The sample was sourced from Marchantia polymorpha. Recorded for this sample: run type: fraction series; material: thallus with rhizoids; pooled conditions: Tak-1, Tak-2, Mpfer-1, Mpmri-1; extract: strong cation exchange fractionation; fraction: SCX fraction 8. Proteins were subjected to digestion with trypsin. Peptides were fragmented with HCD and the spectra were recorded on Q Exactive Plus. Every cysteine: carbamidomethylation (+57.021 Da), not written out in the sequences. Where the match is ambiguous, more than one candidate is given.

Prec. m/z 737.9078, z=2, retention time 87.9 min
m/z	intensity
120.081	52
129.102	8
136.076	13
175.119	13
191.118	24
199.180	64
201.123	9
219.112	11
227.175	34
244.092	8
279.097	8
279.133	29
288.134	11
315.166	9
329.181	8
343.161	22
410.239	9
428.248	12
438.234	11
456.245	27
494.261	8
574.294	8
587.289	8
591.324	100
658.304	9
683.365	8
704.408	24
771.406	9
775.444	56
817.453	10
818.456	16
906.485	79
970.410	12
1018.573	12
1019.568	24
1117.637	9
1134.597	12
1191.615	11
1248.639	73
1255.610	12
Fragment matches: Imm-Y 136.076, y1 175.119, a2 199.180, b2 227.175, int. LGGD 343.161, a5 428.248, b5-H2O 438.234, b5 456.245, y5-NH3 574.294, y5 591.324, y6 704.408, b8 771.406, y7 775.444, y8 906.485, y9 1019.568, y10 1134.597, y11 1191.615, y12 1248.639
Shortlist: {"LLGGDIMAIPGVYR": "near certain, 99%"}
PTMs: none
Precursor error: -0.2 ppm
Intensity explained: 67%
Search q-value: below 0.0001
Observed mass: 1473.801 Da